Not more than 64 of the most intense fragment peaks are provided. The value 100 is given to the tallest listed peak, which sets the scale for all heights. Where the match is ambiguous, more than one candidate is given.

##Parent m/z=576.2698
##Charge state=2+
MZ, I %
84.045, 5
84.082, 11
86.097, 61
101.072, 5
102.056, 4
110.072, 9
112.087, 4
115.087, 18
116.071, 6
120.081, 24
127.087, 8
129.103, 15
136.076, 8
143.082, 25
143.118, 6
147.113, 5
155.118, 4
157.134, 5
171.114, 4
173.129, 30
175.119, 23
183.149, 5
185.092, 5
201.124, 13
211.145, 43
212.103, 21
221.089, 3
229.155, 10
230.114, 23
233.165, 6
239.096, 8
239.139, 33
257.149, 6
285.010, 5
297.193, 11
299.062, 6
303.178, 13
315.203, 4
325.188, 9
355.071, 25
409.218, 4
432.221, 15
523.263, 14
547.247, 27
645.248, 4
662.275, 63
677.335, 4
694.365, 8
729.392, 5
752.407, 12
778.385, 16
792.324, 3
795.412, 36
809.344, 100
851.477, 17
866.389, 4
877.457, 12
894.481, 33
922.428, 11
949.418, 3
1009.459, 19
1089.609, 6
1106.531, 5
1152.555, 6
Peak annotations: y1 +R (175.119), y2 +Q (303.178), y3 +E (432.221), y4 +D (547.247), y5 +S[Formyl] (662.275), y6 +F (809.344), y7 +L (922.428), y8 +S (1009.459), b2 +AA (143.082), b3 +S (230.114), y5-NH3 (645.248), y6-NH3 (792.324), b3-H2O (212.103), b4-H2O (325.188), a2 (115.087), internal SL-CO (173.129), internal SL (201.124), immonium E-H2O (84.045), immonium L/I (86.097), immonium Q (101.072), immonium E (102.056), immonium R-NH3 (112.087), immonium F (120.081)
Matches:
* AASLFS[Formyl]DEQR 90%
Mods: formylation on S6 | Calculated mass: 1150.5255 Da | Mass error: -0.4 ppm | Explained intensity: 54% | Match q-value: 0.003 | Species: Enterobacter cloacae | Observed mass: 1150.525 Da | Residues whose order the peaks leave open: none

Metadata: Biological source: Enterobacter cloacae. Protein cleavage by trypsin. The instrument was Q Exactive Plus. Charge deconvolution was applied to those fragments whose charge was readable.